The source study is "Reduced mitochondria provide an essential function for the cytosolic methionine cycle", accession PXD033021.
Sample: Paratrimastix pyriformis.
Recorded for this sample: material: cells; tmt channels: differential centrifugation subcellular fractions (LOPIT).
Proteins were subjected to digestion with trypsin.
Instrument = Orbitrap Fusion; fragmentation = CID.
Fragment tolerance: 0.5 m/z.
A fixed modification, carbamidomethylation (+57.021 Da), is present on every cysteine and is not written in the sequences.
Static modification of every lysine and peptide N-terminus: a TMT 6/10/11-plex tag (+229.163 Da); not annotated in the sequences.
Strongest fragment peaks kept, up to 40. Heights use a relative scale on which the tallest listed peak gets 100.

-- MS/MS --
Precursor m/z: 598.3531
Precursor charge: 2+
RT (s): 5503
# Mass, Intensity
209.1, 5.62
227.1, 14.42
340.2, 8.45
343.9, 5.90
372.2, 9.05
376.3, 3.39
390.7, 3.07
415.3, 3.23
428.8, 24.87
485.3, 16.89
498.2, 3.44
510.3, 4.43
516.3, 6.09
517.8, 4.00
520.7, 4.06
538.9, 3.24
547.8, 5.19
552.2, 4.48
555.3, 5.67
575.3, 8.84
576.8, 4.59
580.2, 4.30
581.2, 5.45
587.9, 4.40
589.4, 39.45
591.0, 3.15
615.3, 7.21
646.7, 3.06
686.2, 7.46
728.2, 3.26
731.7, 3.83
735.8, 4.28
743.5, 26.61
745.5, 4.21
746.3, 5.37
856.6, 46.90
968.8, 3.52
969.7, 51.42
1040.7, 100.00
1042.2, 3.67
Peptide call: NATVAGLLAH
Estimated probability: 0.99
Formula: C50[13C]4H91N14[15N]O15
Bonds covered: 8 of 9
Ion assignments: y(2)-H2O (209.1); y(2) (227.1); y(3) (340.2); b(2) (415.3); b(3)-H2O (498.2); y(5) (510.3); b(3) (516.3); y(6) (581.2); p-H2O^2 (589.4); b(4) (615.3); b(5) (686.2); b(6) (743.5); b(7) (856.6); b(8) (969.7); b(9) (1040.7)